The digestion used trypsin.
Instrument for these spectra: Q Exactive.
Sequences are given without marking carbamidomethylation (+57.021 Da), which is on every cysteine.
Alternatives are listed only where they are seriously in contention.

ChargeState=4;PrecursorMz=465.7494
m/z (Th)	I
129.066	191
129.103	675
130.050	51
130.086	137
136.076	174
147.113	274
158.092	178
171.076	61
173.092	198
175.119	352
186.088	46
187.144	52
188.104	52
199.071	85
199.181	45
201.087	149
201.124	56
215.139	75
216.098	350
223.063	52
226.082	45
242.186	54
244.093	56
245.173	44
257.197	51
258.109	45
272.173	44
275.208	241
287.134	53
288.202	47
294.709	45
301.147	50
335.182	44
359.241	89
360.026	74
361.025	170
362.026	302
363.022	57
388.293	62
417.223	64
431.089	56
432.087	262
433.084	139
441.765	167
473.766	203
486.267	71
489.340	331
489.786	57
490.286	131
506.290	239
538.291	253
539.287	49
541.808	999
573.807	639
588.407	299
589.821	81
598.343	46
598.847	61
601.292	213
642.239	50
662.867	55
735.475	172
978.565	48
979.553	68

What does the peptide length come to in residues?
15 residues long.

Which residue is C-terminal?
R, that is, arginine.

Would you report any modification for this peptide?
Yes, it bears oxidation on M12.

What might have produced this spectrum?
NTKQEIAEINRM[+15.9949]IQR
Estimated confidence: very high, 99%
Could also be: -

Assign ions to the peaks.
158.092 (y1-NH3+) | 175.119 (y1+) | 188.104 (a2+) | 199.071 (b2-NH3+) | 216.098 (b2+) | 301.147 (b5++) | 417.223 (y6++) | 441.765 (y7-CH4SO++) | 473.766 (y7++) | 506.290 (y8-CH4SO++) | 538.291 (y8++) | 541.808 (y9-CH4SO++) | 573.807 (y9++) | 601.292 (b5+)
Looks chimeric with: TNAENEFVTIKK (3+, m/z 465.25): 147.113 (y1+) | 275.208 (y2+) | 287.134 (b3+) | 388.293 (y3+) | 489.340 (y4+) | 588.407 (y5+) | 735.475 (y6+) | 978.565 (y8+)